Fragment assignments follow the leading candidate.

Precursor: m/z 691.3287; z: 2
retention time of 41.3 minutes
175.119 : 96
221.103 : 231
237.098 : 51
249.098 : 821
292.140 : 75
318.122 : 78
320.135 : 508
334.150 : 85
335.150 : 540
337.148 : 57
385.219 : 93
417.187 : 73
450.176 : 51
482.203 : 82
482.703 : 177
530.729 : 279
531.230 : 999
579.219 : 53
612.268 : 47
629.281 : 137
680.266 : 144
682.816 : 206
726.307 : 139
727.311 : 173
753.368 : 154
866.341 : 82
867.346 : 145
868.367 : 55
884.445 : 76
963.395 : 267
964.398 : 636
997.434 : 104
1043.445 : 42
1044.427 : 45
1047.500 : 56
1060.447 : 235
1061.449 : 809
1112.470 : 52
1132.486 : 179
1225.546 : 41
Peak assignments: y1 +R (175.12) | y2 +C(+57.02) (335.15) | y6 (753.37) | y8 +ED (997.43) | y9 +D (1112.47) | y10 +L (1225.55) | b3 +RLD (385.22) | b5 +ED (629.28) | b8 +LAA (884.45) | b9 +Y (1047.50) | y2-NH3 (318.12) | b5-NH3 (612.27) | precursor-NH3++ (682.82)
First choice: RLDEDLAAYC(+57.02)R
Match probability: 99%
Molecular formula: C57H92N18O20S
Theoretical neutral mass: 1380.6456 Da
Share of listed intensity explained: 21%
Bonds covered: 7 of 10
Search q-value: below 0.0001
Protein's organism: Homo sapiens
Precursor neutral mass: 1380.643 Da
Order taken from the database: E4-D5, L6-A8

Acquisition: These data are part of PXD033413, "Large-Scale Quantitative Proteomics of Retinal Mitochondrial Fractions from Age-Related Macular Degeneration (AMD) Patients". The analysed material came from Homo sapiens. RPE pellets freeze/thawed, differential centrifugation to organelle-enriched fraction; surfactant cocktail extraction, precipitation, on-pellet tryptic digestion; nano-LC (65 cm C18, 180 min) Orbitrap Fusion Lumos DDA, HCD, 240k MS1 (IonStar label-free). Sample conditions: material: retinal pigment epithelium, organelle-enriched fraction; clinical group: no AMD (Minnesota Grading System stage 1). The protease here was trypsin. What were the spectra measured on? Orbitrap Fusion Lumos.